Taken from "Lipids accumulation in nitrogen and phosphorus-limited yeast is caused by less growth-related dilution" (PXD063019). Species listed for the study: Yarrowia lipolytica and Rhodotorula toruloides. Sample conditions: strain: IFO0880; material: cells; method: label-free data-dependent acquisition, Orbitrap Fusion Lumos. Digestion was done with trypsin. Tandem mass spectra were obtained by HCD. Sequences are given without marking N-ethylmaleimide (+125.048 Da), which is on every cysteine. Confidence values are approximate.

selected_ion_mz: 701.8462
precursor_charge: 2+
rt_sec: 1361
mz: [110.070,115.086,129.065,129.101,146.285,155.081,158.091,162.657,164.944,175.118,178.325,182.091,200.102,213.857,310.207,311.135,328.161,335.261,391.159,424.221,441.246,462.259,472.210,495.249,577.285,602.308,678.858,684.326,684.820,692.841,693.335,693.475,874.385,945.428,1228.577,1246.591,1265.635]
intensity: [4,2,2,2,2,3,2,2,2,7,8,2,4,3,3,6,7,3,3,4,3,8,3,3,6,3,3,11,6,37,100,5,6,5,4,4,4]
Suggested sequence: QAQLAAQDDMRR
Posterior probability: 99%
Chemical formula: C55H95N21O20S
Mass error: -0.3 ppm
Share of listed intensity explained: 74%
Backbone bonds with an ion: 6 of 11
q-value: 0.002
Order taken from the database: Q1-A2, A5-D8, M10-R11
Assigned peaks:
mz,ion
158.091,y1-NH3
175.118,y1
182.091,b2-H2O
200.102,b2
311.135,b3-NH3
328.161,b3
424.221,b4-NH3
441.246,b4
462.259,y3
495.249,b5-NH3
577.285,y4
602.308,y10^2+
692.841,p-H2O^2+
693.335,p-NH3^2+
874.385,y7-NH3
945.428,y8-NH3
1228.577,b11